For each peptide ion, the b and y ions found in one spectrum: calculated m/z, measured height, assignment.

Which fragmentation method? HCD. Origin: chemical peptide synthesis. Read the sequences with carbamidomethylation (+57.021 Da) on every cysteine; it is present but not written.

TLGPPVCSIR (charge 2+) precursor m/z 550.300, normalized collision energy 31
175.12 -> I=60 "y1"
215.14 -> I=190 "b2"
272.16 -> I=70 "b3"
288.20 -> I=20 "y2"
366.20 -> I=110 "y6 2+"
375.24 -> I=30 "y3"
414.72 -> I=730 "y7 2+"
443.23 -> I=210 "y8 2+"
535.27 -> I=110 "y4"
634.33 -> I=80 "y5"
731.39 -> I=840 "y6"
828.44 -> I=230 "y7"
885.46 -> I=1000 "y8"

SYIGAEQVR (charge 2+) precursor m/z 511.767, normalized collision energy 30
175.12 -> I=30 "y1"
251.10 -> I=400 "b2"
274.19 -> I=10 "y2"
364.19 -> I=30 "b3"
386.72 -> I=110 "y7 2+"
402.25 -> I=40 "y3"
531.29 -> I=80 "y4"
602.33 -> I=130 "y5"
659.35 -> I=1000 "y6"
772.43 -> I=490 "y7"

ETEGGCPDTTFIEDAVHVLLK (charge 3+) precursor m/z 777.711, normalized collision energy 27
147.11 -> I=20 "y1"
231.10 -> I=60 "b2"
260.20 -> I=20 "y2"
360.14 -> I=10 "b3"
373.28 -> I=40 "y3"
472.35 -> I=20 "y4"
512.30 -> I=10 "y9 2+"
568.84 -> I=20 "y10 2+"
609.41 -> I=40 "y5"
634.21 -> I=20 "b6"
642.37 -> I=20 "y11 2+"
692.90 -> I=20 "y12 2+"
708.48 -> I=20 "y6"
743.42 -> I=50 "y13 2+"
779.51 -> I=30 "y7"
800.93 -> I=20 "y14 2+"
849.46 -> I=1000 "y15 2+"
894.54 -> I=50 "y8"
929.47 -> I=130 "y16 2+"
957.99 -> I=100 "y17 2+"
986.50 -> I=230 "y18 2+"
1023.58 -> I=110 "y9"
1051.02 -> I=80 "y19 2+"
1136.67 -> I=70 "y10"
1283.74 -> I=40 "y11"
1384.78 -> I=20 "y12"
1697.91 -> I=10 "y15"

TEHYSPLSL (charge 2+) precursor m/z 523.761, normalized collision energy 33
110.07 -> I=130 "imm(H)"
132.10 -> I=610 "y1"
219.13 -> I=1000 "y2"
231.10 -> I=20 "b2"
309.63 -> I=40 "b5 2+"
358.16 -> I=260 "b6 2+"
368.16 -> I=530 "b3"
414.70 -> I=30 "b7 2+"
429.27 -> I=20 "y4"
458.21 -> I=40 "b8 2+"
531.22 -> I=300 "b4"
618.25 -> I=690 "b5"
715.30 -> I=150 "b6"
828.39 -> I=190 "b7"
915.42 -> I=40 "b8"